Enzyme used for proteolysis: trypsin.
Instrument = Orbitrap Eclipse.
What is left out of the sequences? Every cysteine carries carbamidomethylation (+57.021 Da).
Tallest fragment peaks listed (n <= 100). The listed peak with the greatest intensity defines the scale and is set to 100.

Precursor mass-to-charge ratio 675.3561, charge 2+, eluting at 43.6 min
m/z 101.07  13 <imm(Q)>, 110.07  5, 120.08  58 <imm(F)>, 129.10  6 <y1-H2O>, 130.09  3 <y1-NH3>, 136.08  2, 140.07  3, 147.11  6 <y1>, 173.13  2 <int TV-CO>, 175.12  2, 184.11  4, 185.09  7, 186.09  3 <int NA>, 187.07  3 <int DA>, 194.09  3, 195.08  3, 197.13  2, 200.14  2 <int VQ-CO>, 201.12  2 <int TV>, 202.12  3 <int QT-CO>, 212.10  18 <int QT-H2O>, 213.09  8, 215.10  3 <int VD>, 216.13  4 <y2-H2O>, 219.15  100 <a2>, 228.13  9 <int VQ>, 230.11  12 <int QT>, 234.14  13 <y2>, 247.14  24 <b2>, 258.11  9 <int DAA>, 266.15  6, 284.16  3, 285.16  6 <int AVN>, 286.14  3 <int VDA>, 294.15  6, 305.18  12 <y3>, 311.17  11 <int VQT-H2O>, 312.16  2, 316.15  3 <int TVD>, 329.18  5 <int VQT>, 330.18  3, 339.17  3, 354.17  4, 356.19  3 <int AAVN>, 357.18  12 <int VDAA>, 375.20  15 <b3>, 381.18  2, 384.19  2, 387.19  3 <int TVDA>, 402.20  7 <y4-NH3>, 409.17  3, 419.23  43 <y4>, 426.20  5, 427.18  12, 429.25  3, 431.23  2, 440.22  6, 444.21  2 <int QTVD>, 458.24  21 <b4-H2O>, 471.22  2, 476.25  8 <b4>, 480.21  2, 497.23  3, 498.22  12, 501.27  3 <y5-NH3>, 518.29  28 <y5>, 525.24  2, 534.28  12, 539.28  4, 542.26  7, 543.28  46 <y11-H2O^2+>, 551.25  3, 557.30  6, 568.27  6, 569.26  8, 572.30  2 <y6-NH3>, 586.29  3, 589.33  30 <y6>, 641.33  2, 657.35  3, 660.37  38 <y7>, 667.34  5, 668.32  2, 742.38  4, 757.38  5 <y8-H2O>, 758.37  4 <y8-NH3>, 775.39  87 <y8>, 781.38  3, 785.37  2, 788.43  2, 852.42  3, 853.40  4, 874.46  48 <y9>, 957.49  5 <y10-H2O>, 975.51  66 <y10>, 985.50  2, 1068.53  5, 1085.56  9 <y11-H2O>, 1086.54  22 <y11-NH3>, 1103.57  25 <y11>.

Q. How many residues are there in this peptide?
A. 13 residues in total.

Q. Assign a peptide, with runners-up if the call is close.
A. FVQTVDAAVNASK
Probability correct: 0.99

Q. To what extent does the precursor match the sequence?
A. theoretical_mz=675.3566; error=-0.8 ppm.